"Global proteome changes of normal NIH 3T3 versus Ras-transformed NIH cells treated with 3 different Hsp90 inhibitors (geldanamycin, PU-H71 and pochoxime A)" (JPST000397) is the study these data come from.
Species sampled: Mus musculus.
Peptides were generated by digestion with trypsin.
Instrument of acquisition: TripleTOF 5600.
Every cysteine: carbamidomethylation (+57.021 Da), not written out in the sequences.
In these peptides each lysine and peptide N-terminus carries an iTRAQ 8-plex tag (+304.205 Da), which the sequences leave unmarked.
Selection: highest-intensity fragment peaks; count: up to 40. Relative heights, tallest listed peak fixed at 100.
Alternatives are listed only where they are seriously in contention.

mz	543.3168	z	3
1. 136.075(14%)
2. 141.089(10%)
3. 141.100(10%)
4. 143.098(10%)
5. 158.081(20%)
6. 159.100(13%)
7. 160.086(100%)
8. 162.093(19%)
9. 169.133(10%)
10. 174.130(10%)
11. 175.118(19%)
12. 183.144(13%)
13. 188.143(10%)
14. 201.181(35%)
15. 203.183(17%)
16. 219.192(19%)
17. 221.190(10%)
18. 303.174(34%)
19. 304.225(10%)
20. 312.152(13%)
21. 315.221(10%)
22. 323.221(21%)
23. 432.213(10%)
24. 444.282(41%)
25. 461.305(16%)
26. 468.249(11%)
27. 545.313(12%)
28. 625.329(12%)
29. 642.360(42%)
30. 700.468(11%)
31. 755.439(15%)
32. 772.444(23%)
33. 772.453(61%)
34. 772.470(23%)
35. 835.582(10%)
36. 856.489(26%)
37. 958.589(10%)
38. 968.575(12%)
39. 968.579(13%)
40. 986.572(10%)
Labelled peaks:
mz,ion
175.118,y1+
303.174,y2+
312.152,int(PVD)
432.213,y3+
461.305,b1+
545.313,y4+
625.329,y5-NH3+
642.360,y5+
755.439,b4-NH3+
772.470,b4+
856.489,y7+
968.579,b6-H2O+
Rank 1: RPVDITPLEQR (confident, 99%)
Elemental formula: C64[13C]7H122N21[15N]O21
Error: -4.6 ppm
Share of listed intensity explained: 30%
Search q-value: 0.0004
Precursor neutral mass: 1626.929 Da
Stretches of unproven order: P2-D4, I5-T6